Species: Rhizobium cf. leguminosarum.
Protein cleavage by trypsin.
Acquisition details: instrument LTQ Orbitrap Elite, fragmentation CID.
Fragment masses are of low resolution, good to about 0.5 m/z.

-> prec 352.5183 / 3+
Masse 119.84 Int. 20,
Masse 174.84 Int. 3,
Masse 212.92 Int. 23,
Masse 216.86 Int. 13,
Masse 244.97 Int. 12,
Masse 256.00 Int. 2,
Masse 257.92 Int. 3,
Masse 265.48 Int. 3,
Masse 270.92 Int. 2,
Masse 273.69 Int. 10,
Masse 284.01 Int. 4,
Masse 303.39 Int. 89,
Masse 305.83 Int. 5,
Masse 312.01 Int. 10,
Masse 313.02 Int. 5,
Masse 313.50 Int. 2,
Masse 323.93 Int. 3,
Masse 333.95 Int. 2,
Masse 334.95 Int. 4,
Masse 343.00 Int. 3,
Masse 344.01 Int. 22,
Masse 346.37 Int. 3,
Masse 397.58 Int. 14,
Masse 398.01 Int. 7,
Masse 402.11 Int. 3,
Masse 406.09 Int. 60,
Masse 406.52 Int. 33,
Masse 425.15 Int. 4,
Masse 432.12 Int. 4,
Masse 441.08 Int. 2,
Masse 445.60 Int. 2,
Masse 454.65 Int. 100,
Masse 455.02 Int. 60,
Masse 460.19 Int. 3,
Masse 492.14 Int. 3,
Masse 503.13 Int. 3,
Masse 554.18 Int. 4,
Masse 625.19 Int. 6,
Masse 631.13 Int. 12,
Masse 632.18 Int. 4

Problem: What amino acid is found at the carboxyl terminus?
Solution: Arginine, R.

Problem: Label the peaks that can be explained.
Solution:
y2 312.01
y3 425.15
y3(2+) 212.92
y4 554.18
y5 625.19
y6(2+) 406.09
y7(2+) 454.65
y7(3+) 303.39
b2 244.97
b5 631.13
b7(2+) 441.08
y6-17(2+) or y6-18(2+) 397.58
b5 isotope 632.18

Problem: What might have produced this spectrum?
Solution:
#1 FPWAELHR, probability 99%

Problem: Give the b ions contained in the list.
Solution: b2, b5 and b7.

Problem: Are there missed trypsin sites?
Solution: No missed sites.

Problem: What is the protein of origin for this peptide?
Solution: N-acetylmuramoyl-L-alanine amidase (A4U53_15005, A0A179BWS8, Rhizobium leguminosarum), residues 156 to 163; it is shared, with other genes numbering 9.